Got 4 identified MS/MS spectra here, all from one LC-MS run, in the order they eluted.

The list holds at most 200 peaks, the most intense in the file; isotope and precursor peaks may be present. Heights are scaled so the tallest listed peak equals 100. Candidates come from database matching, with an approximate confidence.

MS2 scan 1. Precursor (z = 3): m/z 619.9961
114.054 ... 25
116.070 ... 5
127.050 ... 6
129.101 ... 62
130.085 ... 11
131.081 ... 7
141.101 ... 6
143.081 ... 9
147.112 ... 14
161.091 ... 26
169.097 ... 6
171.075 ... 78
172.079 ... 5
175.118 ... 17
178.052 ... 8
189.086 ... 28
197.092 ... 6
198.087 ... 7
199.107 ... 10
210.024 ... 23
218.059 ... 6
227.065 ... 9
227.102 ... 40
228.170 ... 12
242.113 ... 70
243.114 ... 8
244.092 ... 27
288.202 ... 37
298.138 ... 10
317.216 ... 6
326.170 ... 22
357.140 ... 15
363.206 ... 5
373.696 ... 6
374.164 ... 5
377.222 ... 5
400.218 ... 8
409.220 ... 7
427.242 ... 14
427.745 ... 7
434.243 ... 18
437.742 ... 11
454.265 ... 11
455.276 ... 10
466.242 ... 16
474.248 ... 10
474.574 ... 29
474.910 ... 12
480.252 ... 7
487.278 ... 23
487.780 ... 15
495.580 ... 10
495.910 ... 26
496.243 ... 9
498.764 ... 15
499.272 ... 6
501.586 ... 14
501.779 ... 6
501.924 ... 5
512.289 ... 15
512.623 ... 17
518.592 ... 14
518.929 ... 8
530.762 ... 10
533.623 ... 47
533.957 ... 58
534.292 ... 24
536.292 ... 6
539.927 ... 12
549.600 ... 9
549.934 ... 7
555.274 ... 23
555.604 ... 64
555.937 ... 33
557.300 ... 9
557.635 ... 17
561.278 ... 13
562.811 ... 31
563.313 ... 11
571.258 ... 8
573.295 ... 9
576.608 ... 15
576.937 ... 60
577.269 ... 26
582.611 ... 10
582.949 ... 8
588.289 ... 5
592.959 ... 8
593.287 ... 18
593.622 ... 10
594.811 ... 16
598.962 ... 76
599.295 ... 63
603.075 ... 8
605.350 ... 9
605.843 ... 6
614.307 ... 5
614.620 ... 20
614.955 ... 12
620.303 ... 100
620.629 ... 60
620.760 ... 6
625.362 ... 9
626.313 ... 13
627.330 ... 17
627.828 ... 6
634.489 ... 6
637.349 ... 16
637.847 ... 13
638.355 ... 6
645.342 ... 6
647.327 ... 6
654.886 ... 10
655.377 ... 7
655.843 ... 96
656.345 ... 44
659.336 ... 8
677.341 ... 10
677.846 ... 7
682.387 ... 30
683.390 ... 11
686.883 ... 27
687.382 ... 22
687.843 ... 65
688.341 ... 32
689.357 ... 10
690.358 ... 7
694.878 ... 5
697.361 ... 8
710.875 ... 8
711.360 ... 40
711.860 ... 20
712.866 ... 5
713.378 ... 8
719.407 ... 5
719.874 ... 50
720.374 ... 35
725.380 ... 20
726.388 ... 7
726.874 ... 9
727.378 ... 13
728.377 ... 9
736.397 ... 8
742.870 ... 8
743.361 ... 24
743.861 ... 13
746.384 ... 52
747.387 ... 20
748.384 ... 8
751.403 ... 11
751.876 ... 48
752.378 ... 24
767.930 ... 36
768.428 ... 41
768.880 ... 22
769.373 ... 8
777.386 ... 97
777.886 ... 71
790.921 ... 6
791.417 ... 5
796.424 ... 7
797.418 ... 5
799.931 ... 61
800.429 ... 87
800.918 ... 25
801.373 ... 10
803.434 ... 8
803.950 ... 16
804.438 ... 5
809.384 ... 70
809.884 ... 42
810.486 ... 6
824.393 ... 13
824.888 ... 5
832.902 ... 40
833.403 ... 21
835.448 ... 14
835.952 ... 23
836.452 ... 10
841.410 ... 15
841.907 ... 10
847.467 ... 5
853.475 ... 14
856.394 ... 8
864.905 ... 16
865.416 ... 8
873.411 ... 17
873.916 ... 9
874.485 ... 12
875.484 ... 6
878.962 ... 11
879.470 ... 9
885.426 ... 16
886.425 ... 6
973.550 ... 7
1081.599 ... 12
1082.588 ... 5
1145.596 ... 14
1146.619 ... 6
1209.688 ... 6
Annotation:
| m/z | ion |
|---|---|
| 147.112 | y1 |
| 317.216 | y3 |
| 689.357 | y6 |
| 746.384 | y7 |
| 373.696 | y7^2+ |
| 874.485 | y8 |
| 437.742 | y8^2+ |
| 973.550 | y9 |
| 487.278 | y9^2+ |
| 1145.596 | y11 |
| 573.295 | y11^2+ |
| 637.349 | y12^2+ |
| 686.883 | y13^2+ |
| 751.403 | y14^2+ |
| 799.931 | y15^2+ |
| 533.623 | y15^3+ |
| 835.448 | y16^2+ |
| 557.300 | y16^3+ |
| 878.962 | y17^2+ |
| 189.086 | b2 |
| 713.378 | b7 |
| 885.426 | b9 |
| 129.101 | y1-H2O |
| 130.085 | y1-NH3 |
| 228.170 | y2-H2O |
| 625.362 | y6-CH4SO |
| 682.387 | y7-CH4SO |
| 455.276 | y9-CH4SO^2+ |
| 1081.599 | y11-CH4SO |
| 1209.688 | y12-CH4SO |
| 605.350 | y12-CH4SO^2+ |
| 654.886 | y13-CH4SO^2+ |
| 719.407 | y14-CH4SO^2+ |
| 767.930 | y15-CH4SO^2+ |
| 790.921 | y15-H2O^2+ |
| 171.075 | b2-H2O |
| 242.113 | b3-H2O |
| 161.091 | a2 |
| 172.079 | b2-H2O 13C |
| 243.114 | b3-H2O 13C |
| 487.780 | y9^2+ 13C |
| 533.957 | y15^3+ 13C |
| 534.292 | y15^3+ 13C2 |
| 557.635 | y16^3+ 13C |
| 637.847 | y12^2+ 13C |
| 683.390 | y7-CH4SO 13C |
| 687.382 | y13^2+ 13C |
| 690.358 | y6 13C |
| 747.387 | y7 13C |
| 748.384 | y7 13C2 |
| 768.428 | y15-CH4SO^2+ 13C |
| 791.417 | y15-H2O^2+ 13C |
| 800.429 | y15^2+ 13C |
| 835.952 | y16^2+ 13C |
| 836.452 | y16^2+ 13C2 |
| 875.484 | y8 13C |
| 879.470 | y17^2+ 13C |
| 886.425 | b9 13C |
Assignment: TSAPEVKGDVKGPQM(ox)AVK
Confidence: secure, 99%
Calculated mass: 1856.9666 Da
Precursor mass error: -0.1 ppm
From protein: AHNAK nucleoprotein (Ahnak, E9Q616)

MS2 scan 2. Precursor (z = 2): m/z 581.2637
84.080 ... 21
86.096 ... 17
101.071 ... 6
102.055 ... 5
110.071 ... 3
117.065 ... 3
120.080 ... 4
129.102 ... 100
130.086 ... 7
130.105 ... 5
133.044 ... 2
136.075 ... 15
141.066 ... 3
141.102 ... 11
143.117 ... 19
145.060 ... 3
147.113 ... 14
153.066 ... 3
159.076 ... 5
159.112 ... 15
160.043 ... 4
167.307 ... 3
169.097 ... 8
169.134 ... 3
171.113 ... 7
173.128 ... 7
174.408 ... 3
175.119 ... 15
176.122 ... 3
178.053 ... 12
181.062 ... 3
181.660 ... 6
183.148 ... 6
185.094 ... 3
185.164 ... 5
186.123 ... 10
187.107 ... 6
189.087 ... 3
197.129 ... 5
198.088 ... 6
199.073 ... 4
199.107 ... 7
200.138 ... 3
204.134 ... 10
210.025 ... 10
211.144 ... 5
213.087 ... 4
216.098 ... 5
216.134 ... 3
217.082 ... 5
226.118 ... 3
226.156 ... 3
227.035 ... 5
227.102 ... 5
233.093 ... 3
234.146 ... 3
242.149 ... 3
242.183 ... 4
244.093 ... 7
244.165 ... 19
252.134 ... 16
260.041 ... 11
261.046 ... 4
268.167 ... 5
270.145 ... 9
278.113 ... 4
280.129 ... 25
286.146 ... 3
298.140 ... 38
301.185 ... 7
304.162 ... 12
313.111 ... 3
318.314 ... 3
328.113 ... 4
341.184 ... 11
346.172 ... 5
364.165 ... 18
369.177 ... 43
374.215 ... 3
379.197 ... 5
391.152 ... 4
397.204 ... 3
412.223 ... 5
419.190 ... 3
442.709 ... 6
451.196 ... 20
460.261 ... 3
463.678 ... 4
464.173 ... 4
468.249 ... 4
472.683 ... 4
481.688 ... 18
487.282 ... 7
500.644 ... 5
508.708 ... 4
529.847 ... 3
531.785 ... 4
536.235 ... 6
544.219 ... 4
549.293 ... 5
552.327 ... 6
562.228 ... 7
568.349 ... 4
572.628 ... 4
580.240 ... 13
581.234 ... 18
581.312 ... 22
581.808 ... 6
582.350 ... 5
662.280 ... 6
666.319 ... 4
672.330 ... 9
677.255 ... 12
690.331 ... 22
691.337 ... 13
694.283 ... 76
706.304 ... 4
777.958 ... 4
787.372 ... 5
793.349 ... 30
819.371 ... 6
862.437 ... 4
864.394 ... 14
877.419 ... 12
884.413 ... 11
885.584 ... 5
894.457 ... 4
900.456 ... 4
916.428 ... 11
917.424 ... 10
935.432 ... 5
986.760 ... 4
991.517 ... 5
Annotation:
| m/z | ion |
|---|---|
| 147.113 | y1 |
| 204.134 | y2 |
| 364.165 | y3 |
| 451.196 | y4 |
| 694.283 | y6 |
| 793.349 | y7 |
| 864.394 | y8 |
| 199.073 | b2 |
| 298.140 | b3 |
| 369.177 | b4 |
| 468.249 | b5 |
| 129.102 | y1-H2O |
| 130.086 | y1-NH3 |
| 186.123 | y2-H2O |
| 187.107 | y2-NH3 |
| 562.228 | y5-H2O |
| 677.255 | y6-NH3 |
| 181.062 | b2-H2O |
| 280.129 | b3-H2O |
| 270.145 | a3 |
| 341.184 | a4 |
| 84.080 | immonium K-NH3 |
| 101.071 | immonium Q |
| 102.055 | immonium E |
| 133.044 | immonium C(cam) |
| 130.105 | y1-H2O 13C |
Assignment: (pyro)-QSVAVNESC(cam)GK
Confidence: secure, 99%
Calculated mass: 1160.5132 Da
Precursor mass error: -0.3 ppm
From protein: Zyxin (Zyx, Q62523)

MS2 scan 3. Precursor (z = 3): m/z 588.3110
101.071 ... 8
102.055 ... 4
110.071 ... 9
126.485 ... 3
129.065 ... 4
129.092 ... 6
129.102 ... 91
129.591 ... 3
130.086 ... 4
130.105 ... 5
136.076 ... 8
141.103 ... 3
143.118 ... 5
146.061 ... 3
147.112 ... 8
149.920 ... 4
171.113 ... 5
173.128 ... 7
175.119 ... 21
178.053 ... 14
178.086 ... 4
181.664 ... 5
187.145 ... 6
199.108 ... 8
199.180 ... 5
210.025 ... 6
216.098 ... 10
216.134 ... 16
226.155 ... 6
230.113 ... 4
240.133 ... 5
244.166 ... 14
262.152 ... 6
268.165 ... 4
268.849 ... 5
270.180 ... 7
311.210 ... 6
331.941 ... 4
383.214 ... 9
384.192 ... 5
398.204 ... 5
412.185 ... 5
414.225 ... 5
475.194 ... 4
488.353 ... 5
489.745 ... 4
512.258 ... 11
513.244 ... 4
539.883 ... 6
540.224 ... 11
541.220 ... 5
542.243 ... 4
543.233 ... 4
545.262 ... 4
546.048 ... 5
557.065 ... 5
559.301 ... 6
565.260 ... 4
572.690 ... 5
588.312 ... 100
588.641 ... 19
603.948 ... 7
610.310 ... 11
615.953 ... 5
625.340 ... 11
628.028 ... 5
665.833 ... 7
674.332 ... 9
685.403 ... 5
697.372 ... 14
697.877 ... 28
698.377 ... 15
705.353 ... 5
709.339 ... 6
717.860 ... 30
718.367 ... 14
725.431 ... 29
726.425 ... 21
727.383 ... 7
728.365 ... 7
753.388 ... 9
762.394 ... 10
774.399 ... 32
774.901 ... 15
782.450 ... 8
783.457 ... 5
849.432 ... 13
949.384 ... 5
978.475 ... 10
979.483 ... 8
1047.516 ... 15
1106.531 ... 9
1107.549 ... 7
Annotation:
| m/z | ion |
|---|---|
| 175.119 | y1 |
| 383.214 | y3 |
| 512.258 | y4 |
| 625.340 | y5 |
| 762.394 | y6 |
| 849.432 | y7 |
| 978.475 | y8 |
| 489.745 | y8^2+ |
| 1106.531 | y9 |
| 610.310 | y10^2+ |
| 674.332 | y11^2+ |
| 717.860 | y12^2+ |
| 774.399 | y13^2+ |
| 559.301 | y14^3+ |
| 216.134 | b2 |
| 545.262 | y9-NH3^2+ |
| 665.833 | y11-NH3^2+ |
| 709.339 | y12-NH3^2+ |
| 199.108 | b2-NH3 |
| 311.210 | b3-H2O |
| 588.312 | parent^3+ |
| 101.071 | immonium Q |
| 102.055 | immonium E |
| 110.071 | immonium H |
| 718.367 | y12^2+ 13C |
| 774.901 | y13^2+ 13C |
| 979.483 | y8 13C |
Assignment: SKLSQLQESHLEAHR
Confidence: secure, 99%
Calculated mass: 1761.9122 Da
Precursor mass error: -0.6 ppm
From protein: Epidermal growth factor receptor substrate 15-like 1 (Eps15l1, Q60902)

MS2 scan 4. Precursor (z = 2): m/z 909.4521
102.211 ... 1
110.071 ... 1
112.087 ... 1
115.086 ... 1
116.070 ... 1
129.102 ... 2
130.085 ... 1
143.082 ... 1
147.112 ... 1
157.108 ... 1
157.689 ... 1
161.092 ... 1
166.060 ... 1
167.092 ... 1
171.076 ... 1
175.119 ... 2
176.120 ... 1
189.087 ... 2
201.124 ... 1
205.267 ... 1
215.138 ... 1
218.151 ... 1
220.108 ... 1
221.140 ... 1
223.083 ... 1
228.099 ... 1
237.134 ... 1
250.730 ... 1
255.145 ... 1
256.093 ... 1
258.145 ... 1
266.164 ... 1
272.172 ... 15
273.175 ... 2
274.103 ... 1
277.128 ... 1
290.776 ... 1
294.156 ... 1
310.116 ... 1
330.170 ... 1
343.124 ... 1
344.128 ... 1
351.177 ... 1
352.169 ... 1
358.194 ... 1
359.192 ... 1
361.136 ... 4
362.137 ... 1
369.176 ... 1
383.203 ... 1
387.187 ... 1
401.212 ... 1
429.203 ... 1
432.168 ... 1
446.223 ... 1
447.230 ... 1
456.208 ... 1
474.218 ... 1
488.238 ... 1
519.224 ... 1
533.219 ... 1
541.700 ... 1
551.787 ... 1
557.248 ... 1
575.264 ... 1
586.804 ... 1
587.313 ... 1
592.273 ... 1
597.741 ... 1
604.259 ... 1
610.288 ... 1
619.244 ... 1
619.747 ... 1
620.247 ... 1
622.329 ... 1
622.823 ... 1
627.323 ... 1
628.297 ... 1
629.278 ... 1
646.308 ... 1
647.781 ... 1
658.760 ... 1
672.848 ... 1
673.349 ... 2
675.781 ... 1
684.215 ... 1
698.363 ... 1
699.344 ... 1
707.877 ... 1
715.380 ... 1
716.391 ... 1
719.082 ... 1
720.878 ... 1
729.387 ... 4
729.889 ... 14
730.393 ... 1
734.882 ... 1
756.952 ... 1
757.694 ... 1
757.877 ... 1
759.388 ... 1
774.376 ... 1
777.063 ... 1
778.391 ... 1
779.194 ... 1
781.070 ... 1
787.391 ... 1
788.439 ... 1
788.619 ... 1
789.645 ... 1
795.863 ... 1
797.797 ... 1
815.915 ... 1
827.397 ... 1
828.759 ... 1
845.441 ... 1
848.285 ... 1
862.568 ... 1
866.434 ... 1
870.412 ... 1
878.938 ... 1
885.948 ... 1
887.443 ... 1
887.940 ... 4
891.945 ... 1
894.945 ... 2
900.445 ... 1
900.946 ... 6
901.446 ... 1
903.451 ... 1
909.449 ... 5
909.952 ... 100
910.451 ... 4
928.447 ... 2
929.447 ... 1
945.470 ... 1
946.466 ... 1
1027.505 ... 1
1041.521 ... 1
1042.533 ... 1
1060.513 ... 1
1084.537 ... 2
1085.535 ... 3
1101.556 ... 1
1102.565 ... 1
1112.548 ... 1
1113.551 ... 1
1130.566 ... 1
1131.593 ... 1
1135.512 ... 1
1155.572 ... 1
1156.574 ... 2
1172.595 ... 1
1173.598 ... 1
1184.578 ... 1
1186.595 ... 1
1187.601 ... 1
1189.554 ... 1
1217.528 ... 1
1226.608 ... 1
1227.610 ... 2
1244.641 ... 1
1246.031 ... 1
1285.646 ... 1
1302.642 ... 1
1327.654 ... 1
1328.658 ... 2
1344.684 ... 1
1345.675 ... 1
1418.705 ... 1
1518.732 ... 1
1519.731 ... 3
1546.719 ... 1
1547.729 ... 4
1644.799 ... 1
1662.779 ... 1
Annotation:
| m/z | ion |
|---|---|
| 175.119 | y1 |
| 272.172 | y2 |
| 401.212 | y3 |
| 715.380 | y6 |
| 945.470 | y8 |
| 1101.556 | y10 |
| 1172.595 | y11 |
| 586.804 | y11^2+ |
| 622.329 | y12^2+ |
| 1344.684 | y13 |
| 672.848 | y13^2+ |
| 729.387 | y14^2+ |
| 189.087 | b2 |
| 361.136 | b4 |
| 474.218 | b5 |
| 575.264 | b6 |
| 646.308 | b7 |
| 1546.719 | b16 |
| 157.108 | y1-H2O |
| 255.145 | y2-NH3 |
| 383.203 | y3-H2O |
| 627.323 | y5-NH3 |
| 698.363 | y6-NH3 |
| 827.397 | y7-NH3 |
| 928.447 | y8-NH3 |
| 1027.505 | y9-NH3 |
| 1084.537 | y10-NH3 |
| 1155.572 | y11-NH3 |
| 1226.608 | y12-NH3 |
| 1327.654 | y13-NH3 |
| 720.878 | y14-NH3^2+ |
| 778.391 | y15-NH3^2+ |
| 171.076 | b2-H2O |
| 228.099 | b3-H2O |
| 343.124 | b4-H2O |
| 456.208 | b5-H2O |
| 557.248 | b6-H2O |
| 628.297 | b7-H2O |
| 161.092 | a2 |
| 446.223 | a5 |
| 1518.732 | a16 |
| 900.445 | parent-H2O^2+ |
| 900.946 | parent-NH3^2+ |
| 909.449 | parent^2+ |
| 115.086 | int(AA-CO) |
| 143.082 | int(AA) |
| 201.124 | int(VT) |
| 215.138 | int(IT) |
| 256.093 | int(TGD-H2O) |
| 258.145 | int(GVT) |
| 274.103 | int(TGD) |
| 387.187 | int(TGDI) |
| 112.087 | immonium R-NH3 |
| 176.120 | y1 13C |
| 273.175 | y2 13C |
| 344.128 | b4-H2O 13C |
| 362.137 | b4 13C |
| 447.230 | a5 13C |
| 901.446 | parent-NH3^2+ 13C |
| 929.447 | y8-NH3 13C |
| 946.466 | y8 13C |
| 1102.565 | y10 13C |
| 1173.598 | y11 13C |
| 1227.610 | y12-NH3 13C |
Assignment: STGDITAAGVTEASREPR
Confidence: secure, 99%
Calculated mass: 1816.8915 Da
Precursor mass error: -1.0 ppm
From protein: Tight junction protein 2 (Tjp2, Q9Z0U1)

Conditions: Source species: Mus musculus. Cleaved with trypsin. Spectra were recorded on Orbitrap Eclipse using HCD fragmentation.